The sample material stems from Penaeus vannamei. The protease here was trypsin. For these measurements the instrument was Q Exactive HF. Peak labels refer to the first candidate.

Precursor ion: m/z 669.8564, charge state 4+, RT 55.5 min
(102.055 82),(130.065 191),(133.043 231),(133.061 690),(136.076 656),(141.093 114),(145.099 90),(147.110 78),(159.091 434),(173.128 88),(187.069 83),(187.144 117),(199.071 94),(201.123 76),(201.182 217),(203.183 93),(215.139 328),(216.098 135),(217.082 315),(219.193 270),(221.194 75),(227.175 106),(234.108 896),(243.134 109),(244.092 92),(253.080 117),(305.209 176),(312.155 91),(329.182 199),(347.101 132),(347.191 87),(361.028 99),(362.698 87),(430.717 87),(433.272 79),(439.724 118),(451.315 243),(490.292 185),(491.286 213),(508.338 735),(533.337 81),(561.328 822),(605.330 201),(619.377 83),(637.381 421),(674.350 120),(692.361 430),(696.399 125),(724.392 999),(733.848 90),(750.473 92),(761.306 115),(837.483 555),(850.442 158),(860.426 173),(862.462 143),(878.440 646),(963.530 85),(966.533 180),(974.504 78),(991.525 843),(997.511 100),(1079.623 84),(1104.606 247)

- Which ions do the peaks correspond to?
  E immonium = 102.055; C(cam) immonium = 133.043; Y immonium = 136.076; internal-C(cam)GE = 347.101; b2 = 433.272; y1 = 451.315; b3 = 490.292; y2 = 508.338; a4 = 533.337; b4 = 561.328; y3-H2O = 619.377; y3 = 637.381; a5 = 696.399; b5 = 724.392; y4 = 750.473; b6 = 837.483; y6 = 966.533; b7 = 997.511; y7 = 1079.623

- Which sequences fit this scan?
  #1 (itraq8)-GAGAYIC(cam)GEETALIESLEGK(itraq8), 99%

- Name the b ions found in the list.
  b2, b3, b4, b5, b6 and b7.

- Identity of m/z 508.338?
  m/z 508.338 is labelled y2, which refers to the last 2 residues (GK), charge 1+.

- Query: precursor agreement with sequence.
  Computed m/z 669.8557, giving +1.0 ppm error.